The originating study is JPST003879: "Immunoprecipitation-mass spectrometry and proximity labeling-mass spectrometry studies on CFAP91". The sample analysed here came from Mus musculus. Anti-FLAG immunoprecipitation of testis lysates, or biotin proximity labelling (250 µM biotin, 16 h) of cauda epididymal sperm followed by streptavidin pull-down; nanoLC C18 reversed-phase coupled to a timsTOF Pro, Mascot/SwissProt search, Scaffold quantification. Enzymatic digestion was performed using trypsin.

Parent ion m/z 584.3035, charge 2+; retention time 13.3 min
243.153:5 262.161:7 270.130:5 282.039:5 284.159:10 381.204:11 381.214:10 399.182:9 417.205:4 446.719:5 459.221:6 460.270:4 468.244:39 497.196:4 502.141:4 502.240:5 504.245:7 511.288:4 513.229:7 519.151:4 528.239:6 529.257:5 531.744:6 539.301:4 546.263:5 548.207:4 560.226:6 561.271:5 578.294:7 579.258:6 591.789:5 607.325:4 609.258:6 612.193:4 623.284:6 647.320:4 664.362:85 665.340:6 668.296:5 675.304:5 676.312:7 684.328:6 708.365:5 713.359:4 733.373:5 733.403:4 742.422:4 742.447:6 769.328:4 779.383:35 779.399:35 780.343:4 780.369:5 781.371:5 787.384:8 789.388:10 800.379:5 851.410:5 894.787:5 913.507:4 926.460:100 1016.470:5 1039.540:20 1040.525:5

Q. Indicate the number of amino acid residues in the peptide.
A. The peptide is 10 residues long.

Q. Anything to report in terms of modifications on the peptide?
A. Yes, it has carbamidomethylation on the N-terminus.

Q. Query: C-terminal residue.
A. Lysine, K.

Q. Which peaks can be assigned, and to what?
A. 284.159: y5^2, 381.214: y3, 459.221: int. FDPV, 468.244: y4, 504.245: b4, 664.362: y6, 779.399: y7, 787.384: b7, 926.460: y8, 1039.540: y9

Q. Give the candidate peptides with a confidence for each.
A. [Carbamidomethyl]-ALFDPVSFSK (90%)

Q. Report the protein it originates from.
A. ADP/ATP translocase 4 (Slc25a31, Q3V132), residues 14 to 23.